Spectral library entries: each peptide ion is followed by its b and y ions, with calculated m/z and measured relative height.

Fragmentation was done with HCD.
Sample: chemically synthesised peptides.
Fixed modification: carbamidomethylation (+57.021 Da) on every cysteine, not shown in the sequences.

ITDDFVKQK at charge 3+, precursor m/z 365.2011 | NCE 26
{147.113, 9} = y1; {215.139, 5} = b2; {275.171, 12} = y2; {325.205, 11} = y5++; {382.719, 24} = y6++; {403.266, 25} = y3; {440.232, 37} = y7++; {445.193, 1} = b4; {490.756, 100} = y8++; {502.335, 21} = y4
{649.403, 17} = y5; {764.430, 26} = y6; {879.457, 9} = y7

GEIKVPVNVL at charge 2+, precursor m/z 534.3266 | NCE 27
{132.102, 11} = y1; {187.071, 14} = b2; {231.170, 14} = y2; {300.155, 4} = b3; {312.689, 5} = b6++; {345.213, 2} = y3; {362.224, 2} = b7++; {419.245, 17} = b8++; {428.250, 4} = b4; {468.779, 7} = b9++
{527.319, 27} = b5; {541.334, 6} = y5; {624.372, 5} = b6; {640.403, 2} = y6; {723.440, 27} = b7; {768.498, 4} = y7; {837.483, 100} = b8; {881.582, 5} = y8; {936.551, 12} = b9

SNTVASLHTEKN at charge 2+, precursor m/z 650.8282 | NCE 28
{202.082, 53} = b2; {261.156, 21} = y2; {303.130, 76} = b3; {402.198, 17} = b4; {491.246, 21} = y4; {550.291, 23} = y10++; {584.801, 13} = b11++; {628.305, 35} = y5; {810.410, 12} = b8; {828.421, 43} = y7
{899.458, 100} = y8; {998.527, 31} = y9; {1040.501, 12} = b10; {1099.574, 15} = y10

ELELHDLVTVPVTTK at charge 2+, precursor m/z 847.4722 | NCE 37
{147.113, 46} = y1; {243.134, 30} = b2; {248.160, 46} = y2; {349.208, 68} = y3; {372.177, 27} = b3; {448.277, 8} = y4; {485.261, 4} = b4; {545.329, 100} = y5; {622.320, 13} = b5; {644.398, 7} = y6
{737.346, 45} = b6; {745.445, 10} = y7; {844.514, 8} = y8; {850.430, 38} = b7; {949.499, 22} = b8; {957.598, 5} = y9; {1050.547, 11} = b9; {1072.625, 5} = y10; {1149.615, 5} = b10

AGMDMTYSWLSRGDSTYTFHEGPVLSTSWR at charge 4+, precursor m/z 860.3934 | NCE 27
{129.066, 5} = b2; {175.119, 13} = y1; {260.106, 10} = b3; {375.133, 35} = b4; {506.174, 13} = b5; {607.221, 6} = b6; {634.823, 14} = y11++; {636.310, 11} = y5; {708.357, 8} = y12++; {749.394, 5} = y6
{758.881, 6} = y13++; {761.698, 11} = y20+++; {799.393, 19} = y21+++; {890.430, 41} = y23+++; {890.936, 5} = y15++; {934.452, 16} = y16++; {944.784, 49} = y24+++; {978.467, 100} = y25+++; {1002.537, 36} = y9; {1020.477, 8} = y18++
{1022.147, 52} = y26+++; {1060.489, 83} = y27+++; {1098.527, 10} = y19++; {1104.169, 11} = y28+++; {1123.176, 5} = y29+++; {1131.579, 22} = y10; {1268.638, 6} = y11; {1759.741, 5} = b16

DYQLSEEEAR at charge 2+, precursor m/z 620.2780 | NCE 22
{175.119, 3} = y1; {246.156, 7} = y2; {279.098, 25} = b2; {360.662, 2} = y6++; {375.199, 7} = y3; {407.156, 62} = b3; {481.233, 36} = y8++; {504.241, 14} = y4; {520.240, 23} = b4; {562.765, 3} = y9++
{607.272, 7} = b5; {633.284, 23} = y5; {720.316, 100} = y6; {736.315, 1} = b6; {833.400, 75} = y7; {865.357, 1} = b7; {961.458, 24} = y8; {994.400, 1} = b8

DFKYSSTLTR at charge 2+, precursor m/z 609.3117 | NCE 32
{175.119, 7} = y1; {263.103, 3} = b2; {276.167, 9} = y2; {389.251, 5} = y3; {391.198, 3} = b3; {478.264, 27} = y8++; {490.298, 4} = y4; {551.798, 8} = y9++; {554.261, 10} = b4; {577.330, 12} = y5
{641.293, 1} = b5; {664.362, 61} = y6; {827.426, 100} = y7; {955.521, 13} = y8

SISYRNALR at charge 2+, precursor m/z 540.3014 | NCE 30
{175.119, 100} = y1; {201.123, 37} = b2; {288.155, 8} = b3; {288.203, 3} = y2; {359.240, 9} = y3; {396.727, 11} = y6++; {440.243, 17} = y7++; {473.283, 23} = y4; {607.320, 9} = b5; {721.363, 8} = b6
{792.400, 26} = b7; {879.480, 11} = y7; {905.484, 71} = b8

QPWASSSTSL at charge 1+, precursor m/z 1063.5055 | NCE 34
{219.134, 25} = y2; {226.119, 17} = b2; {320.182, 25} = y3; {412.198, 100} = b3; {483.235, 25} = b4; {570.267, 8} = b5; {581.278, 8} = y6; {657.299, 8} = b6; {744.331, 8} = b7; {838.394, 25} = y8
{932.411, 58} = b9; {935.447, 17} = y9

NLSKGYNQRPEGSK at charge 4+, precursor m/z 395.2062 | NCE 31
{147.113, 12} = y1; {228.134, 3} = b2; {234.145, 5} = y2; {259.134, 6} = y5++; {291.166, 15} = y3; {337.185, 11} = y6++; {401.214, 26} = y7++; {420.209, 4} = y4; {421.886, 13} = y11+++; {448.893, 3} = b12+++
{450.897, 38} = y12+++; {458.236, 30} = y8++; {477.904, 1} = b13+++; {488.592, 5} = y13+++; {517.262, 13} = y5; {539.767, 11} = y9++; {568.278, 100} = y10++; {632.326, 9} = y11++; {673.363, 5} = y6; {675.842, 8} = y12++
{801.421, 3} = y7; {915.464, 5} = y8; {1135.549, 2} = y10